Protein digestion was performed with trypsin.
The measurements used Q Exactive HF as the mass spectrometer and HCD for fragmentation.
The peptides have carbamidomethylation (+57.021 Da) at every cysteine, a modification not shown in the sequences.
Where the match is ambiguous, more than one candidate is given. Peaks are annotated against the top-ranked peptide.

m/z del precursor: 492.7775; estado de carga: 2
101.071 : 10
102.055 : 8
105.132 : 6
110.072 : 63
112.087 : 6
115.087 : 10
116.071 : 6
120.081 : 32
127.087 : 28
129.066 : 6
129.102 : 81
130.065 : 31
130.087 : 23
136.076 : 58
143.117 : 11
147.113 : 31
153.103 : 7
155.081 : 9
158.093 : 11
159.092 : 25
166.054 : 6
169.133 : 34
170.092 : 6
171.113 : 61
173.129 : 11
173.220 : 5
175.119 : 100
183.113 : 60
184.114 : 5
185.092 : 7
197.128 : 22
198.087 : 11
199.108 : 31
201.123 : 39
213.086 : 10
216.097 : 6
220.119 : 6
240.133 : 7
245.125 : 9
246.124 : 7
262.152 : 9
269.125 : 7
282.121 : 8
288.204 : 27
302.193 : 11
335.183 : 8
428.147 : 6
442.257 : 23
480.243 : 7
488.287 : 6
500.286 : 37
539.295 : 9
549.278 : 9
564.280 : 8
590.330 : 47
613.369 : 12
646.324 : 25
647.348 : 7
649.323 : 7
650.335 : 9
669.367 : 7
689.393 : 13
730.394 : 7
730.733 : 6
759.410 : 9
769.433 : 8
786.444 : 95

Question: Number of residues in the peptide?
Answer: Residue count: 10.

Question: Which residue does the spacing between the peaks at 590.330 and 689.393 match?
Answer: The gap is 99.063, which matches valine (V), residue mass 99.068.

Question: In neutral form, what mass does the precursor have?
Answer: By the relation M = (m/z − 1.00728) × 2, M is 983.540 Da.

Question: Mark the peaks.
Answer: 112.087 imm(R-NH3), 158.093 y1-NH3, 171.113 a2, 175.119 y1, 198.087 internal SGA-H2O, 199.108 b2, 216.097 internal SGA, 245.125 y2-NH3, 262.152 y2, 442.257 y9^2+, 590.330 y6, 689.393 y7, 769.433 y8-NH3, 786.444 y8

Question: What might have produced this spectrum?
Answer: TPPVSGALSR
ID confidence: 99%

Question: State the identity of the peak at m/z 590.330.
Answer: For m/z 590.330, the assignment is y6: the last 6 residues (SGALSR), charge 1+.

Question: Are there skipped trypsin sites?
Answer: No site was missed.

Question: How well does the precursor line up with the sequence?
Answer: m/z (calc) = 492.7773; error = +0.5 ppm.

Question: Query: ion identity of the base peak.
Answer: m/z 175.119 is y1: the last residue (R), charge 1+.